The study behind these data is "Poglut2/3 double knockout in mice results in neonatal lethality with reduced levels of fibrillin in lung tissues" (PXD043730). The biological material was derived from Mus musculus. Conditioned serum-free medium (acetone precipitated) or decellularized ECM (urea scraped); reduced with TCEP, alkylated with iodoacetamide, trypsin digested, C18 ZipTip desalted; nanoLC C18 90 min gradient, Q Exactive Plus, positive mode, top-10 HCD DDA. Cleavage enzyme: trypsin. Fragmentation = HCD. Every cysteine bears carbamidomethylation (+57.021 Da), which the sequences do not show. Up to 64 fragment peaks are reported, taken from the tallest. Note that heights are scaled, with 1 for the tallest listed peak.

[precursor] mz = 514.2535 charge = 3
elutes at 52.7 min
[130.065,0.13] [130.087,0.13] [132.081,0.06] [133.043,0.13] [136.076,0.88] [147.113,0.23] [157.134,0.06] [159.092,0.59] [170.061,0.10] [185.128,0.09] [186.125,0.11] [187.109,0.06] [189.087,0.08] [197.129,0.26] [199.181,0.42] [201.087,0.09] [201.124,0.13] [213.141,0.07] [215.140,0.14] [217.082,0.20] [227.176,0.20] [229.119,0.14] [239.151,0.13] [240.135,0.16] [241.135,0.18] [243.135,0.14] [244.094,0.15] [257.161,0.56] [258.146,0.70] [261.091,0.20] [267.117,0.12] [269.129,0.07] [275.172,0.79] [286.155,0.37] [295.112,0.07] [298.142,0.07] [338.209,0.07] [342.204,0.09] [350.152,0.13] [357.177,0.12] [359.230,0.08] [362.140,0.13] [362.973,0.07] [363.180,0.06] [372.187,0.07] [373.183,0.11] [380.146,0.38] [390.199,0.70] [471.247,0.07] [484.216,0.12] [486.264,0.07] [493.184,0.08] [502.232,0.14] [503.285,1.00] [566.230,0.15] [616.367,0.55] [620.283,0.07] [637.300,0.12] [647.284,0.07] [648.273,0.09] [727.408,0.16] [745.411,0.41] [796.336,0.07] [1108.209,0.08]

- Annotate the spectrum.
  130.087	y1-NH3
136.076	imm Y
147.113	y1
159.092	imm W
187.109	internal VS
189.087	internal SE-CO
199.181	internal IL-CO
201.124	internal LD-CO
215.140	internal EI-CO
217.082	internal SE
227.176	internal IL
229.119	internal LD
243.135	internal EI
244.094	internal DQ
257.161	y2-H2O
258.146	y2-NH3
261.091	internal ME
267.117	internal YM-CO
275.172	y2
286.155	b2
295.112	internal YM
342.204	internal ILD
357.177	internal LDQ
372.187	y3-H2O
380.146	internal SEY
390.199	y3
471.247	internal EILD
484.216	b4-H2O
502.232	b4
503.285	y4
616.367	y5
647.284	b5-H2O
745.411	y6
796.336	b6

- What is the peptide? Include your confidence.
  WVSEYMEILDQK (confidence 99%)

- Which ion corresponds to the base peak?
  m/z 503.285 is assigned as y4, that is, the last 4 residues (LDQK), charge 1+.

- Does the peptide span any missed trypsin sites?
  Missed sites: 0.

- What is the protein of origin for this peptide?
  C-C motif chemokine 8 (Ccl8, Q9Z121), residues 80 to 91.

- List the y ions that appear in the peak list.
  y1, y2, y3, y4, y5 and y6.